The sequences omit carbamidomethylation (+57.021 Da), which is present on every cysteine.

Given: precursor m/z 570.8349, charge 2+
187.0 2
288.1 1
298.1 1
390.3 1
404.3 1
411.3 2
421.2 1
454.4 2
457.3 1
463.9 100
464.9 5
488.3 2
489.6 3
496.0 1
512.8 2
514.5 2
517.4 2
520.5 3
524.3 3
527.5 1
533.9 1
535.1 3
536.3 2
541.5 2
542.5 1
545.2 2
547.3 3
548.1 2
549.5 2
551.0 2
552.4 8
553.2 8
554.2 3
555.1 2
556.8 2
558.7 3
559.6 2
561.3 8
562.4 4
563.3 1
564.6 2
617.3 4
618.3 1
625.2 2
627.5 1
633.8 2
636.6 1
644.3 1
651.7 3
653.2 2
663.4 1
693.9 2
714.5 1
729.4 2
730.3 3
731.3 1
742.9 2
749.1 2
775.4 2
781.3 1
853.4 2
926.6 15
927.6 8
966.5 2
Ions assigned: 488.3 -> y4 | 617.3 -> y5 | 730.3 -> y6 | 926.6 -> y8 | 463.9 -> y8²⁺ | 524.3 -> b5 | 853.4 -> b8 | 966.5 -> b9 | 187.0 -> a2 | 561.3 -> prec-H2O²⁺ | 618.3 -> y5 iso1 | 731.3 -> y6 iso1 | 927.6 -> y8 iso1
ID: DVPVIESLLR
Estimated probability: 0.99
Modifications: none
Calculated monoisotopic mass: 1139.6550 Da
Mass error: +0.2 ppm
Bonds covered: 6 of 9
Source protein: Pyruvate kinase (KP509_39G012000, A0A8T2PYX1)
Position in protein: 32-41

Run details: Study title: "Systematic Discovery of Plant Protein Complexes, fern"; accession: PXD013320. organism=Ceratopteris richardii. Recorded for this sample: run type: fraction series; material: frond extract; extract: native extract, size exclusion chromatography. The protein sample was treated with trypsin for digestion. Data were collected on Orbitrap Fusion. Fragments were measured at unit resolution, so match them within 0.5 m/z.